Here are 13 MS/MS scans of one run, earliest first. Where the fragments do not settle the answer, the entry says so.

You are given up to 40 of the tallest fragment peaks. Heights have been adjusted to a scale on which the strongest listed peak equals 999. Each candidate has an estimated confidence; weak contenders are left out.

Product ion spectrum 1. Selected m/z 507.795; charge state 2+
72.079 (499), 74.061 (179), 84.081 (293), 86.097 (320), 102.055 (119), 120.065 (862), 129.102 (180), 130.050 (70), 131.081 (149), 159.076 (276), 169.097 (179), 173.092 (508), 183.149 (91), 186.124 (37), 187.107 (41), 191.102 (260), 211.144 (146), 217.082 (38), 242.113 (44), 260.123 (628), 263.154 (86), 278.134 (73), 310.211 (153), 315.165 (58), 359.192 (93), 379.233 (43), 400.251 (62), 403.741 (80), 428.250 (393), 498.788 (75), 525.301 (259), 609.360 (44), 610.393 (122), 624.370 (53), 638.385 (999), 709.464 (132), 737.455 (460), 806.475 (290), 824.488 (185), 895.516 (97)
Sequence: KGELPIVSAT
How sure: firm, 99%
Calculated monoisotopic mass: 1013.5757 Da
Neutral mass: 1013.575 Da
Cleavage: one end was not made by the enzyme
Fragment matches: 120.065 = y1+ | 191.102 = y2+ | 278.134 = y3+ | 186.124 = b2+ | 315.165 = b3+ | 428.250 = b4+ | 525.301 = b5+ | 263.154 = b5++ | 638.385 = b6+ | 737.455 = b7+ | 824.488 = b8+ | 895.516 = b9+ | 102.055 = y1-H2O+ | 173.092 = y2-H2O+ | 260.123 = y3-H2O+ | 359.192 = y4-H2O+ | 169.097 = b2-NH3+ | 806.475 = b8-H2O+ | 403.741 = b8-H2O++ | 610.393 = a6+ | 709.464 = a7+ | 498.788 = precursor-H2O++ | 131.081 = internal-SA-CO | 159.076 = internal-SA | 183.149 = internal-LP-CO | 187.107 = internal-VS | 211.144 = internal-LP | 310.211 = internal-PIV | 72.079 = Imm-V | 74.061 = Imm-T | 84.081 = Imm-K-NH3 | 86.097 = Imm-L/I

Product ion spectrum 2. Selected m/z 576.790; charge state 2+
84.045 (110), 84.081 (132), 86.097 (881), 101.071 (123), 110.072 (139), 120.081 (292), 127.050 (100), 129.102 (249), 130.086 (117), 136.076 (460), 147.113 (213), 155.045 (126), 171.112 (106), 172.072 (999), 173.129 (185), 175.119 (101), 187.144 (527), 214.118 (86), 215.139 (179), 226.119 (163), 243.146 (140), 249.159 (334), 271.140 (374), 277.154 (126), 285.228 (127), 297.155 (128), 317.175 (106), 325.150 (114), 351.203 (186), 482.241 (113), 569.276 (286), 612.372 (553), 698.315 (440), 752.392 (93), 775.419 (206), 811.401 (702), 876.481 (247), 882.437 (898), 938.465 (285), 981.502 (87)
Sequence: GNVALESMGFK
How sure: firm, 99%
Calculated monoisotopic mass: 1151.5645 Da
Neutral mass: 1151.565 Da
Cleavage: one end was not made by the enzyme
Fragment matches: 147.113 = y1+ | 351.203 = y3+ | 482.241 = y4+ | 569.276 = y5+ | 698.315 = y6+ | 811.401 = y7+ | 882.437 = y8+ | 981.502 = y9+ | 172.072 = b2+ | 271.140 = b3+ | 129.102 = y1-H2O+ | 130.086 = y1-NH3+ | 277.154 = y2-NH3+ | 155.045 = b2-NH3+ | 325.150 = b4-NH3+ | 243.146 = a3+ | 171.112 = internal-VA | 214.118 = internal-NV | 84.045 = Imm-E-H2O | 84.081 = Imm-K-NH3 | 86.097 = Imm-L/I | 120.081 = Imm-F

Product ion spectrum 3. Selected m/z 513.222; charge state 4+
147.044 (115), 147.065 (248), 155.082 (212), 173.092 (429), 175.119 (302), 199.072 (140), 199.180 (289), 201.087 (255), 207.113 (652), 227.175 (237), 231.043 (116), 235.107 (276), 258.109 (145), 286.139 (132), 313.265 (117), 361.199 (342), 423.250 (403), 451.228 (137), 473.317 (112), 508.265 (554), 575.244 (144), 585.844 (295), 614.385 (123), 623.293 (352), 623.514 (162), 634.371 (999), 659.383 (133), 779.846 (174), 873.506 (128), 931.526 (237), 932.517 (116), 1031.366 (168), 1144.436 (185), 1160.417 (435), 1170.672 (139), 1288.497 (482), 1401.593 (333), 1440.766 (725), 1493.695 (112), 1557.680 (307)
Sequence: YAEGVIKEC(+305.07)EDFWR
How sure: speculative, 35%
Neutral mass: 2048.859 Da
Fragment matches: 175.119 = y1+ | 361.199 = y2+ | 508.265 = y3+ | 623.293 = y4+ | 1160.417 = y6+ | 235.107 = b2+ | 207.113 = a2+ | 258.109 = internal-AEG | 286.139 = internal-EGV

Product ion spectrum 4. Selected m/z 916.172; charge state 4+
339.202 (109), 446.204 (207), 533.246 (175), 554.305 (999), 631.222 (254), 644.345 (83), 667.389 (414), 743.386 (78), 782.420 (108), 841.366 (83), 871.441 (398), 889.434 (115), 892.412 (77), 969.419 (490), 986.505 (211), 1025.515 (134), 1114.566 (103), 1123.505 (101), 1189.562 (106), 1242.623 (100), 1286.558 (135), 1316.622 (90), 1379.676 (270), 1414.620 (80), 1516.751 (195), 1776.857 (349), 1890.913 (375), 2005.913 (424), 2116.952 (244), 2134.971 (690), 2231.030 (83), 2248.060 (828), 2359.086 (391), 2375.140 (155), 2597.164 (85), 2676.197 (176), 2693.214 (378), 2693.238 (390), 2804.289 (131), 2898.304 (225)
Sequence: TGS(+79.97)PAHPIQPGYQLEDNPYHHQQGFDIPAGPGR
How sure: fair, 80%
Competing matches: T(+79.97)GSPAHPIQPGYQLEDNPYHHQQGFDIPAGPGR [speculative, 15%]
These differ only in where the modification sits.
Neutral mass: 3660.659 Da
Fragment matches under the best match: 554.305 = y6+ | 667.389 = y7+ | 782.420 = y8+ | 986.505 = y10+ | 1114.566 = y11+ | 1242.623 = y12+ | 1379.676 = y13+ | 1516.751 = y14+ | 1776.857 = y16+ | 1890.913 = y17+ | 2005.913 = y18+ | 2134.971 = y19+ | 2248.060 = y20+ | 2693.238 = y24+ | 631.222 = b6+ | 841.366 = b8+ | 969.419 = b9+ | 1123.505 = b11+ | 1286.558 = b12+ | 1414.620 = b13+ | 2676.197 = b23+ | 2116.952 = y19-H2O+ | 2231.030 = y20-NH3+ | 2359.086 = y21-NH3+ | 2804.289 = y25-NH3+ | 533.246 = b6-H3PO4+ | 743.386 = b8-H3PO4+ | 871.441 = b9-H3PO4+ | 1025.515 = b11-H3PO4+ | 1316.622 = b13-H3PO4+ | 339.202 = internal-PIQ | 446.204 = internal-QPGY

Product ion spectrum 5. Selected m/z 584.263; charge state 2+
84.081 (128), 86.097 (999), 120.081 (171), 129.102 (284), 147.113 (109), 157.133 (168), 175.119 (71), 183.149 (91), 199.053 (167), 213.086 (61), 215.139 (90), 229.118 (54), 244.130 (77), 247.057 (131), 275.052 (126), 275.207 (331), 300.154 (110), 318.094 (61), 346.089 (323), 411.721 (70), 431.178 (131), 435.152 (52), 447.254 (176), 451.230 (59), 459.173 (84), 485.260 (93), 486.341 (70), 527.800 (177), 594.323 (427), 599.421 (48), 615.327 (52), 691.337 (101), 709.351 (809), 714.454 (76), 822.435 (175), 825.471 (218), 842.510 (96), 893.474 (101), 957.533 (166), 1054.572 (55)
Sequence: C(+39.99)MAIDFGDKK
How sure: fair, 75%
Neutral mass: 1166.511 Da
Fragment matches: 147.113 = y1+ | 275.207 = y2+ | 447.254 = y4+ | 594.323 = y5+ | 709.351 = y6+ | 822.435 = y7+ | 411.721 = y7++ | 893.474 = y8+ | 275.052 = b2+ | 346.089 = b3+ | 459.173 = b4+ | 129.102 = y1-H2O+ | 691.337 = y6-H2O+ | 247.057 = a2+ | 318.094 = a3+ | 431.178 = a4+ | 229.118 = internal-ID | 244.130 = internal-DK | 300.154 = internal-AID | 435.152 = internal-DFGD | 84.081 = Imm-K-NH3 | 86.097 = Imm-L/I | 120.081 = Imm-F

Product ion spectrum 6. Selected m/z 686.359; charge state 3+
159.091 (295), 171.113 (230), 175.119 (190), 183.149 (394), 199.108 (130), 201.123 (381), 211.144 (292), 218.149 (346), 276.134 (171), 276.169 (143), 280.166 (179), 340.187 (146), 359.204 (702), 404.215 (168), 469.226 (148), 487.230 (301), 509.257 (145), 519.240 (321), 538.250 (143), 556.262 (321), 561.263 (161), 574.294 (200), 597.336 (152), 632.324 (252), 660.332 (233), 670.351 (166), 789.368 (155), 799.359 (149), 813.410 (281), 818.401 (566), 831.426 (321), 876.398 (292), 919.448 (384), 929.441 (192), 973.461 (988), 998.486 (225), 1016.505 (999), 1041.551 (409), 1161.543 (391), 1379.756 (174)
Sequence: FKPLEESPLPTWLDADAK
How sure: firm, 99%
Calculated monoisotopic mass: 2056.0517 Da
Neutral mass: 2056.055 Da
Cleavage: one end was not made by the enzyme
Fragment matches: 218.149 = y2+ | 404.215 = y4+ | 519.240 = y5+ | 632.324 = y6+ | 818.401 = y7+ | 919.448 = y8+ | 1016.505 = y9+ | 276.169 = b2+ | 831.426 = b7+ | 1041.551 = b9+ | 201.123 = y2-NH3+ | 998.486 = y9-H2O+ | 597.336 = b5-H2O+ | 813.410 = b7-H2O+ | 171.113 = internal-PT-CO | 183.149 = internal-PL-CO | 199.108 = internal-PT | 211.144 = internal-PL | 340.187 = internal-PLE | 469.226 = internal-PLEE | 556.262 = internal-PLEES | 159.091 = Imm-W

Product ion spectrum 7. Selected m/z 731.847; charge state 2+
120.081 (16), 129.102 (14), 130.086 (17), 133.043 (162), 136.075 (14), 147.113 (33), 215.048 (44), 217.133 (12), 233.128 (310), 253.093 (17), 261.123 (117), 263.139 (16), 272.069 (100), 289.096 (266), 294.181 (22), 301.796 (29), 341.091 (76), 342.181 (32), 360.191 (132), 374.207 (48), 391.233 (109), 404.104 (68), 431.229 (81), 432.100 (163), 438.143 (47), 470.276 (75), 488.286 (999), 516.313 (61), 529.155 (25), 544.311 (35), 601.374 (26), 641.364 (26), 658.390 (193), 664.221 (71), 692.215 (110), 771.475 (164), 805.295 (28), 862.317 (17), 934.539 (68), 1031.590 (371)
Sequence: C(+39.99)AGC(+57.02)PYLGLPPFK
How sure: fair, 75%
Neutral mass: 1461.679 Da
Fragment matches: 147.113 = y1+ | 294.181 = y2+ | 391.233 = y3+ | 488.286 = y4+ | 601.374 = y5+ | 658.390 = y6+ | 771.475 = y7+ | 934.539 = y8+ | 1031.590 = y9+ | 215.048 = b2+ | 272.069 = b3+ | 432.100 = b4+ | 529.155 = b5+ | 692.215 = b6+ | 805.295 = b7+ | 862.317 = b8+ | 129.102 = y1-H2O+ | 130.086 = y1-NH3+ | 374.207 = y3-NH3+ | 470.276 = y4-H2O+ | 641.364 = y6-NH3+ | 404.104 = a4+ | 664.221 = a6+ | 233.128 = internal-PY-CO | 261.123 = internal-PY | 289.096 = internal-AGC(+57.02) | 342.181 = internal-PPF | 431.229 = internal-PYLG | 544.311 = internal-PYLGL | 120.081 = Imm-F | 133.043 = Imm-C(cam) | 136.075 = Imm-Y

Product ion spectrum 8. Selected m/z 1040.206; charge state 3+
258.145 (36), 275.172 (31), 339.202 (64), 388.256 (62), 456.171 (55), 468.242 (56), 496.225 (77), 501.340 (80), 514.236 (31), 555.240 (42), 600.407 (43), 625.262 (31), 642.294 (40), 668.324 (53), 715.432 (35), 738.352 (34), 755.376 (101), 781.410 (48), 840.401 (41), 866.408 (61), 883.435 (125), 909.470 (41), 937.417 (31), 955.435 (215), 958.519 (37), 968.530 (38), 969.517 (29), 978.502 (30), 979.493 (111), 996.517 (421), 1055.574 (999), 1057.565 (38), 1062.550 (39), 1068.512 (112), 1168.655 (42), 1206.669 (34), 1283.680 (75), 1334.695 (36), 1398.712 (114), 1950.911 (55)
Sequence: C(+39.99)KLEQIQIPLQEGSLDDIPNEDVLLQK
How sure: fair, 70%
Neutral mass: 3117.596 Da
Fragment matches: 275.172 = y2+ | 388.256 = y3+ | 501.340 = y4+ | 600.407 = y5+ | 715.432 = y6+ | 958.519 = y8+ | 1055.574 = y9+ | 1168.655 = y10+ | 1283.680 = y11+ | 1398.712 = y12+ | 514.236 = b4+ | 642.294 = b5+ | 755.376 = b6+ | 883.435 = b7+ | 996.517 = b8+ | 1206.669 = b10+ | 258.145 = y2-NH3+ | 496.225 = b4-H2O+ | 625.262 = b5-NH3+ | 738.352 = b6-NH3+ | 866.408 = b7-NH3+ | 978.502 = b8-H2O+ | 979.493 = b8-NH3+ | 909.470 = b16-H2O++ | 968.530 = a8+ | 339.202 = internal-QIP | 456.171 = internal-PNED | 468.242 = internal-PLQE | 555.240 = internal-PNEDV | 668.324 = internal-PNEDVL

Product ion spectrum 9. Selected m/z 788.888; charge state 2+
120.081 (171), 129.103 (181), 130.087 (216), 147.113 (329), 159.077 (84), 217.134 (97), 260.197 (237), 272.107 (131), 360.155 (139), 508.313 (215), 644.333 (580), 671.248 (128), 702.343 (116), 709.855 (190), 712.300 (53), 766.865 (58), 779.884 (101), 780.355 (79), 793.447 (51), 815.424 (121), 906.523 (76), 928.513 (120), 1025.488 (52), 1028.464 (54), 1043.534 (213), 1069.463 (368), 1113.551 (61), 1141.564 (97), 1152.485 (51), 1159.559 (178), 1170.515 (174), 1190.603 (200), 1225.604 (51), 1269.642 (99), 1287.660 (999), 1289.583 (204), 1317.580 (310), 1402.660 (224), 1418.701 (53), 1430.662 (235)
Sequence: GTMPFDILGDTFLK with a sodium ion in place of a proton (+21.982 Da); the site is not settled
How sure: good, 90%
Neutral mass: 1575.761 Da
Fragment matches: 147.113 = y1+ | 260.197 = y2+ | 508.313 = y4+ | 793.447 = y7+ | 906.523 = y8+ | 1043.534 = y9+ | 1190.603 = y10+ | 1287.660 = y11+ | 644.333 = y11++ | 1418.701 = y12+ | 709.855 = y12++ | 159.077 = b2+ | 671.248 = b6+ | 1069.463 = b10+ | 1170.515 = b11+ | 1317.580 = b12+ | 1430.662 = b13+ | 129.103 = y1-H2O+ | 130.087 = y1-NH3+ | 1269.642 = y11-H2O+ | 272.107 = b3-H2O+ | 1289.583 = a12+ | 1402.660 = a13+ | 779.884 = precursor-H2O++ | 120.081 = Imm-F

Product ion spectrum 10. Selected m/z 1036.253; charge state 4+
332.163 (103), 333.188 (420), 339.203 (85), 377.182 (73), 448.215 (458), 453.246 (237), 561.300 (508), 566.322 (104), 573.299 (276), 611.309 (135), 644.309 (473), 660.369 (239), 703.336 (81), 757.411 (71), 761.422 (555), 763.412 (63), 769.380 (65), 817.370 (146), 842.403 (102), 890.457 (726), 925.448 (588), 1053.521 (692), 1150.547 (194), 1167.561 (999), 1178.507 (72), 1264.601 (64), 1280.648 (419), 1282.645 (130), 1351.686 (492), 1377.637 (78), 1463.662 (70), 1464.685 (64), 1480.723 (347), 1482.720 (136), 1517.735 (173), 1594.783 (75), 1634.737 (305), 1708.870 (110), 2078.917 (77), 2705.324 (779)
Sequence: SASGGQRPTT(+79.97)PGGTANIFGTASPQLNLEALNYETVLDASR
How sure: fair, 70%
Competing matches: SASGGQRPT(+79.97)TPGGTANIFGTASPQLNLEALNYETVLDASR [speculative, 5%]; SASGGQRPTTPGGT(+79.97)ANIFGTASPQLNLEALNYETVLDASR [speculative, 5%]
These differ only in where the modification sits.
Neutral mass: 4140.983 Da
Fragment matches under the best match: 333.188 = y3+ | 448.215 = y4+ | 561.300 = y5+ | 660.369 = y6+ | 761.422 = y7+ | 890.457 = y8+ | 1053.521 = y9+ | 1167.561 = y10+ | 1280.648 = y11+ | 1351.686 = y12+ | 1480.723 = y13+ | 644.309 = b7+ | 817.370 = b17++ | 1150.547 = y10-NH3+ | 925.448 = b10-H3PO4+ | 2078.917 = b22-H2O+ | 1282.645 = b27-H3PO4++ | 339.203 = internal-PQL | 377.182 = internal-FGTA | 453.246 = internal-PQLN

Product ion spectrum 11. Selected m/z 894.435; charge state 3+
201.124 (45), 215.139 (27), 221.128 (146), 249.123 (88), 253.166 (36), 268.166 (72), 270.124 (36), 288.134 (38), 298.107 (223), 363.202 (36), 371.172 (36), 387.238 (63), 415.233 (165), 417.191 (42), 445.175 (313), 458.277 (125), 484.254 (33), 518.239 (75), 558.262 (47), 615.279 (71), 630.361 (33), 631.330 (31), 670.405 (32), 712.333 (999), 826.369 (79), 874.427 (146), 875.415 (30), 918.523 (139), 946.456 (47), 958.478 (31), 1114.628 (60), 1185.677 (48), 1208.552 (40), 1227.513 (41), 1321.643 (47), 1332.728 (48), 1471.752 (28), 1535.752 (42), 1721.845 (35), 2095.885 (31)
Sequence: FTWTILRPVAFM(+15.99)DNFNPGIFC(+47.98)K
How sure: good, 90%
Calculated monoisotopic mass: 2680.2818 Da
Neutral mass: 2680.283 Da
Fragment matches: 298.107 = y2+ | 445.175 = y3+ | 558.262 = y4+ | 615.279 = y5+ | 712.333 = y6+ | 826.369 = y7+ | 249.123 = b2+ | 918.523 = b7+ | 1114.628 = b9+ | 1185.677 = b10+ | 417.191 = b3-H2O+ | 518.239 = b4-H2O+ | 631.330 = b5-H2O+ | 221.128 = a2+ | 215.139 = internal-TI | 268.166 = internal-PVA | 270.124 = internal-TW-H2O | 288.134 = internal-TW | 415.233 = internal-PVAF

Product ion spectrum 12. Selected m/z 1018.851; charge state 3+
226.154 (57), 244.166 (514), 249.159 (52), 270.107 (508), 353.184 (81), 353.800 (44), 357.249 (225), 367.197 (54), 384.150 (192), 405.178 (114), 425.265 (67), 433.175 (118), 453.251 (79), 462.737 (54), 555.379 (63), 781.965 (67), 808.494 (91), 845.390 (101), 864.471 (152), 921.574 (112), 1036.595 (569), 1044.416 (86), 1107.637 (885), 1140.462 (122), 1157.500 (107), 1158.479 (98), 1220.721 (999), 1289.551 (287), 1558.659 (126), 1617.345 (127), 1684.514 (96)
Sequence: LQTDEQDMTINPGDYIIADIN(-17.03)GVVVLPK
How sure: speculative, 35%
Neutral mass: 3053.531 Da
Fragment matches: 244.166 = y2+ | 357.249 = y3+ | 555.379 = y5+ | 808.494 = y8+ | 921.574 = y9+ | 1036.595 = y10+ | 1107.637 = y11+ | 1220.721 = y12+ | 1289.551 = b11+ | 1558.659 = b14+ | 226.154 = y2-H2O+ | 1044.416 = b9-H2O+ | 1157.500 = b10-H2O+ | 1158.479 = b10-NH3+ | 270.107 = internal-PGD | 353.184 = internal-N(-17.03)GVV | 367.197 = internal-IN(-17.03)GV | 384.150 = internal-NPGD

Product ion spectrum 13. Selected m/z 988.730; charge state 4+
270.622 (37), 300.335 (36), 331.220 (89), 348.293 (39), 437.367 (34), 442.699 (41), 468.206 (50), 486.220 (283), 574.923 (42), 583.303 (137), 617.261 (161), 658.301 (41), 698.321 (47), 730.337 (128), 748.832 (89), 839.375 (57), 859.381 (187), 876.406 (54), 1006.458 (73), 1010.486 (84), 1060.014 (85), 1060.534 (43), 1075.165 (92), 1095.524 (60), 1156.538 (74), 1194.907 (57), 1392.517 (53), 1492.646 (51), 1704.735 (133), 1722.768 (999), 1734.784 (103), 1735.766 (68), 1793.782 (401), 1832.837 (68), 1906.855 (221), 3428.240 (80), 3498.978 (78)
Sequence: (+27.99)-LTQDMLEFAEEGVKDVVILAPETGEPLDADDHDRR
How sure: tentative, 40%
Neutral mass: 3950.891 Da
Fragment matches: 331.220 = y2+ | 583.303 = y4+ | 698.321 = y5+ | 442.699 = y7++ | 748.832 = y13++ | 1722.768 = y15+ | 574.923 = y15+++ | 1793.782 = y16+ | 1906.855 = y17+ | 1010.486 = y18++ | 1060.014 = y19++ | 486.220 = b4+ | 617.261 = b5+ | 730.337 = b6+ | 859.381 = b7+ | 1006.458 = b8+ | 1734.784 = b15+ | 1704.735 = y15-H2O+ | 468.206 = b4-H2O+

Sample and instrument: Sample organism: Sordaria macrospora. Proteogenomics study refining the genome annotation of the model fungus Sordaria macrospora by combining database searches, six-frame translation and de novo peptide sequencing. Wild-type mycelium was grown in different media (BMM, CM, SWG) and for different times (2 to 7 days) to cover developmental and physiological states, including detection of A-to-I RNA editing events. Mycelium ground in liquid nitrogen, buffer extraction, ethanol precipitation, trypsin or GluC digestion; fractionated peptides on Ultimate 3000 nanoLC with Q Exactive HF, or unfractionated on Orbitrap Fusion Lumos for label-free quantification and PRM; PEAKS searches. The sample: strain: R19027 (wild type); genotype: wild type; genome: PRJNA391581; material: mycelium; time: 7 days; medium: BMM liquid medium; method: trypsin digestion, pH 8. The protease used was trypsin.